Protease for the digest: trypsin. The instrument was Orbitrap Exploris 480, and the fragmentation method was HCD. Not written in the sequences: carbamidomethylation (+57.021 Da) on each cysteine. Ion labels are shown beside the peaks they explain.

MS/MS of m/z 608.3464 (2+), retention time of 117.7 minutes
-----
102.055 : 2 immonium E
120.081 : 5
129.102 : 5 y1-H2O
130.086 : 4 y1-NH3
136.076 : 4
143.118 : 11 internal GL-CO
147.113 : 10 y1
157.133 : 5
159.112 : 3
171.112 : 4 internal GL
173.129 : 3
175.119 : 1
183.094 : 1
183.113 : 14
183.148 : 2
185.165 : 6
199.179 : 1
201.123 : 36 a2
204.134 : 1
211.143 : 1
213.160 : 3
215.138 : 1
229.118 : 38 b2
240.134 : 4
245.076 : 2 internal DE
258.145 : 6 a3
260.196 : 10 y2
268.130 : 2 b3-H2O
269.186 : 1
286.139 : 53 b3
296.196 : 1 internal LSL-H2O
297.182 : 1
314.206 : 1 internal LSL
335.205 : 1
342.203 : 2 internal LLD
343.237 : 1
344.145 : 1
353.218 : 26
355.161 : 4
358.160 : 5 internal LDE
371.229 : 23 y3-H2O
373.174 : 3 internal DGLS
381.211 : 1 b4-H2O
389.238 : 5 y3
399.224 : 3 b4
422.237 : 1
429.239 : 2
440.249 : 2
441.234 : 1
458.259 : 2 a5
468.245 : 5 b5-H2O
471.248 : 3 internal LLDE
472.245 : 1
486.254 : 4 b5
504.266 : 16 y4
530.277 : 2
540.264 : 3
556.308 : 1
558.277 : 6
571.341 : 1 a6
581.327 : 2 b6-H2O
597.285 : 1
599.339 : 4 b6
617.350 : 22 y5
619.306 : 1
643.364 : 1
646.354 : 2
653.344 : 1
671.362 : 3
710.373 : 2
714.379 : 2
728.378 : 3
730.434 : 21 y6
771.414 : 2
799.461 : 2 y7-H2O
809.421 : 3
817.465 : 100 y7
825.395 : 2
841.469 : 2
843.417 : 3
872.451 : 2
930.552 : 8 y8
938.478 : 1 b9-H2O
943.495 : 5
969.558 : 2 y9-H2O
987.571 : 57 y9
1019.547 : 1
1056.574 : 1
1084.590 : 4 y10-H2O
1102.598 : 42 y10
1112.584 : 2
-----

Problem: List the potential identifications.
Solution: {"LDGLSLLDEIK": "99%"}

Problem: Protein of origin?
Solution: C4-dicarboxylate transport transcriptional regulatory protein DctD (ntrX, Q1MGZ3, Rhizobium johnstonii), residues 61 to 71; it is shared, with other genes numbering 9.

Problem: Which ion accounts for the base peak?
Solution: mz=817.465; ion=y7; description=the last 7 residues (SLLDEIK), charge 1+